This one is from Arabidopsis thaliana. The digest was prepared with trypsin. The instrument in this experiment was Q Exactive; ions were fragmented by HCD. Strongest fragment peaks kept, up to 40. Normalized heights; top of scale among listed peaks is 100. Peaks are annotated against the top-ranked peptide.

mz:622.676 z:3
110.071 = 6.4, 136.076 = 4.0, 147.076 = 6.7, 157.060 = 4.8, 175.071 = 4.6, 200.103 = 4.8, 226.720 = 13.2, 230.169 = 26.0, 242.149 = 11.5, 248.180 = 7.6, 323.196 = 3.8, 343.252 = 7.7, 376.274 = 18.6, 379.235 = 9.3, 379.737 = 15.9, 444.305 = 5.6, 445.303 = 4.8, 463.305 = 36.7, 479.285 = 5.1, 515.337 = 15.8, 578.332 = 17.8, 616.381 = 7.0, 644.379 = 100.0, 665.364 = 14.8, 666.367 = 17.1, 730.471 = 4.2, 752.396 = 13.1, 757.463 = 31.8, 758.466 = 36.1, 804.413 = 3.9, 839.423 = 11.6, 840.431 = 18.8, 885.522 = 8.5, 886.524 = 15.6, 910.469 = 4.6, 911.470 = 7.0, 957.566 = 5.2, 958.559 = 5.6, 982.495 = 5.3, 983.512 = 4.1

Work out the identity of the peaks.
| m/z | ion |
|---|---|
| 376.274 | y1 |
| 463.305 | y2 |
| 578.332 | y3 |
| 665.364 | y4 |
| 752.396 | y5 |
| 839.423 | y6 |
| 910.469 | y7 |
| 343.252 | b1 |
| 515.337 | b3 |
| 644.379 | b4 |
| 757.463 | b5 |
| 885.522 | b6 |
| 616.381 | a4 |
| 147.076 | SS-CO internal |
| 157.060 | SS-H2O internal |
| 175.071 | SS internal |
| 200.103 | QA internal |
| 242.149 | LQ internal |
| 230.169 | intact tag |

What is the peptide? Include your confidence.
[TMT6plex]-ITAELQAASSSDSK[TMT6plex]
Reliability: confident

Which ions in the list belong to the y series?
y1, y2, y3, y4, y5, y6 and y7.

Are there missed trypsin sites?
Zero missed sites.

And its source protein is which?
Beta carbonic anhydrase 2, chloroplastic (BCA2, P42737), residues 106 to 119; number of other genes with the same peptide: 5.

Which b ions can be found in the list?
b1, b3, b4, b5 and b6.